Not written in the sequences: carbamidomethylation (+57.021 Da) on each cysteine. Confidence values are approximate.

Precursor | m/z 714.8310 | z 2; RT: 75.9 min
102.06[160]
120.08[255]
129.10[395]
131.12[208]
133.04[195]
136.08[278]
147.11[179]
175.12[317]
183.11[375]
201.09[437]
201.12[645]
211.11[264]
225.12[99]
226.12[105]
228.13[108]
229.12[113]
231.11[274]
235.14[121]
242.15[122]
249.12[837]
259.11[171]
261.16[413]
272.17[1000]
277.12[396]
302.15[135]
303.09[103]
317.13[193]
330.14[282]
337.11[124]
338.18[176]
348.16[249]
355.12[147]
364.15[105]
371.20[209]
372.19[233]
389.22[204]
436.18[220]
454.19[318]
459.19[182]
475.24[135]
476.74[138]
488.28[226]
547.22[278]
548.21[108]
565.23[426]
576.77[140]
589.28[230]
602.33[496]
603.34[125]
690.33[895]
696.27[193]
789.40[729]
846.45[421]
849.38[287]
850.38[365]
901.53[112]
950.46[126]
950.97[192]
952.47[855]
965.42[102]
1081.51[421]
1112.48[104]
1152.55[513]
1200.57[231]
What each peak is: 102.06 = a1, 120.08 = imm. F, 136.08 = imm. Y, 175.12 = y1, 183.11 = int(VT-H2O), 201.09 = int(AE), 201.12 = int(VT), 249.12 = a2, 259.11 = b2-H2O, 277.12 = b2, 330.14 = b3-H2O, 338.18 = y2, 348.16 = b3, 364.15 = int(AEY), 459.19 = b4-H2O, 476.74 = y7 2+, 576.77 = y9 2+, 589.28 = y4, 690.33 = y5, 789.40 = y6, 952.47 = y7, 1081.51 = y8, 1152.55 = y9
Shortlist: {"EFAEYVTNHYR": "very strong, 99%"}
PTMs: none
Calculated mass: 1427.6470 Da
Mass error: +0.3 ppm
Bonds covered: 8 of 10
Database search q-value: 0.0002
Protein match: Ras/Rap GTPase-activating protein SynGAP (SYNGAP1, Q96PV0)
Residues: 419-429

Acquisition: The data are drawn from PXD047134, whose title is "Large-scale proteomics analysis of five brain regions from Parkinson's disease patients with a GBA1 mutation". The sample under study is from Homo sapiens. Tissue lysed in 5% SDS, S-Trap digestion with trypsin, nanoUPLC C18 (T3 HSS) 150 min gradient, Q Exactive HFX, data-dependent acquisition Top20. Sample details: material: brain tissue; clinical group: idiopathic Parkinson's disease. The protease used was trypsin. Tandem mass spectra were obtained by HCD.